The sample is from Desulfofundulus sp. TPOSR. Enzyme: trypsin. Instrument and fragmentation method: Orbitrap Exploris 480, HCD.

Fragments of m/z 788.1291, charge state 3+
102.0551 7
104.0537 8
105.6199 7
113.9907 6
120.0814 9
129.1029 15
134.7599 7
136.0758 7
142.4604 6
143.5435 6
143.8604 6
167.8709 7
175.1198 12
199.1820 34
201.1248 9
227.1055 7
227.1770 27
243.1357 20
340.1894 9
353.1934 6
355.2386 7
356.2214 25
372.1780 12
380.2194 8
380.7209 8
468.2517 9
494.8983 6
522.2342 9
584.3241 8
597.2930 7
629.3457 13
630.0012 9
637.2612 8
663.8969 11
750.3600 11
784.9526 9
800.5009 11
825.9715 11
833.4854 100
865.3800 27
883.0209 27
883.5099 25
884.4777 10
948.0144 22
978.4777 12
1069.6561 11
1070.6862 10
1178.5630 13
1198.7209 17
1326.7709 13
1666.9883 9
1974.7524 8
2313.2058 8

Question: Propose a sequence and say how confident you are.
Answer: LLELEVPELQEGLVELKAIAR
Assignment confidence: high, 99%

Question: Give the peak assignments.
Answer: 102.06 -> E immonium | 175.12 -> y1+ | 199.18 -> a2+ | 227.11 -> internal-PE | 227.18 -> b2+ | 243.14 -> internal-LE | 340.19 -> internal-PEL | 356.22 -> b3+ | 372.18 -> internal-ELE | 597.29 -> internal-PELQE | 663.90 -> y12++ | 784.95 -> y14++ | 800.50 -> y7+ | 833.49 -> y15++ | 883.02 -> y16++ | 1198.72 -> y11+ | 1326.77 -> y12+

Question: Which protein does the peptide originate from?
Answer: Transcription termination/antitermination protein NusA (nusA, A0A1M6B4K7, Desulfofundulus thermosubterraneus), residues 207 to 227.

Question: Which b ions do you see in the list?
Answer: b2 and b3.

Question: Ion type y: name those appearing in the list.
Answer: y1, y7, y11, y12, y14, y15 and y16.

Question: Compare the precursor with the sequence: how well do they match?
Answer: The calculated m/z comes out at 788.1246, for an error of +5.7 ppm.